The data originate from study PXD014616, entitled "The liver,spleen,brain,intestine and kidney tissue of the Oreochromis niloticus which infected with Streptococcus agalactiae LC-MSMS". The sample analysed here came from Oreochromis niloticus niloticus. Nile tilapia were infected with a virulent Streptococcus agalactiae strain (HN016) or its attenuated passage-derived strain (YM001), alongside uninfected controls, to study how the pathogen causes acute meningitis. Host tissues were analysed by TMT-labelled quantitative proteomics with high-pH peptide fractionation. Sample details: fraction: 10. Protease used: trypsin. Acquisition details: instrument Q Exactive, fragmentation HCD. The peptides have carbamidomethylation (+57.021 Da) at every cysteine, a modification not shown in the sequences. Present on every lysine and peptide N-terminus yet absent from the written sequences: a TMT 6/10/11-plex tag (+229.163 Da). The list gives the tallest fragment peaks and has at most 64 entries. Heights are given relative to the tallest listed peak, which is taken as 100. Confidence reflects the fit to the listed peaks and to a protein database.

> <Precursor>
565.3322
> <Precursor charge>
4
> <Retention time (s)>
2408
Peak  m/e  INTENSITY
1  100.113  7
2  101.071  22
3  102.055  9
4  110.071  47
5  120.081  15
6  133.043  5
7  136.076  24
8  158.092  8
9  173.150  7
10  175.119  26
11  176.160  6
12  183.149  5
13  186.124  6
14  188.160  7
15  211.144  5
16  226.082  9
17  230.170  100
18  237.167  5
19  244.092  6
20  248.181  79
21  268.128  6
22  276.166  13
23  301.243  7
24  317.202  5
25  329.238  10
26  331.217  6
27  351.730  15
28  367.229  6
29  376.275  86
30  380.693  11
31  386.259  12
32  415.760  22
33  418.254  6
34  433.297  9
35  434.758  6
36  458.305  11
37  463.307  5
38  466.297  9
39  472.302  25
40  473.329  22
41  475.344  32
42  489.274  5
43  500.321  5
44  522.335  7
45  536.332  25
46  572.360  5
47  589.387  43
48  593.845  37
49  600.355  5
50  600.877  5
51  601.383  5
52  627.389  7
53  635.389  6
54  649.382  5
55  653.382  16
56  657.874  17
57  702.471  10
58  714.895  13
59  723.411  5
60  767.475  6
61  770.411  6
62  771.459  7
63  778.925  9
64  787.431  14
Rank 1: KDQIQDQNQINVK
Conf.: 99%
Modified residues: only the fixed ones
Chemical formula: C89[13C]12H171N24[15N]3O30
Error: -0.1 ppm
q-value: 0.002
Protein match: Vitellogenin (Vtg1, G8XRL1)
Protein positions: 188-200
Organism: Oreochromis niloticus
Measured neutral mass: 2257.300 Da
Peak identities: 101.071: imm Q; 230.170: tag ion; 351.730: b2++; 376.275: y1; 415.760: b3++; 472.302: b4++; 475.344: y2; 536.332: b5++; 572.360: y3-NH3; 589.387: y3; 593.845: b6++; 657.874: b7++; 702.471: y4; 714.895: b8++; 770.411: b9-NH3++; 778.925: b9++